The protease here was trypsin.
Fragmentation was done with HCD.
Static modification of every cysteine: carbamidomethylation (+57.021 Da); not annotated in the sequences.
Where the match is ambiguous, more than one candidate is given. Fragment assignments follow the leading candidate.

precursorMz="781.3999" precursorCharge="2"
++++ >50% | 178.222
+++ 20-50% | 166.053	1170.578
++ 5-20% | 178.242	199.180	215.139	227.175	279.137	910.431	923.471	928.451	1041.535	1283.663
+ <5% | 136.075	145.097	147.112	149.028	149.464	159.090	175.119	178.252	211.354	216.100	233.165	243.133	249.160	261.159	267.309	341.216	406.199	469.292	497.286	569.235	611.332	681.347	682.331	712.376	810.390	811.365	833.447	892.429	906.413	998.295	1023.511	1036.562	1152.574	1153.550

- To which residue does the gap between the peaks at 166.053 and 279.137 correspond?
  It works out to 113.084, which fits leucine or isoleucine (L/I) (residue mass 113.084).

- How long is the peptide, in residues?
  A total of 13 residues.

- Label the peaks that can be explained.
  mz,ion
166.05,y1
1170.58,b10
279.14,y2
928.45,b8
1041.54,b9
215.14,y2-CH4SO
1283.66,b11
611.33,b5
497.29,b4
1153.55,b10-NH3
712.38,b6
1152.57,b10-H2O
233.17,a2
261.16,b2
469.29,a4

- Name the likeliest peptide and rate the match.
    FIVHNTSELELLM[Oxidation] 99%

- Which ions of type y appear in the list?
  y1 and y2.

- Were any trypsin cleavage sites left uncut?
  Missed sites: 0.

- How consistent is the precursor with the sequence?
  The m/z should be 781.4002 in theory, so the error is -0.3 ppm.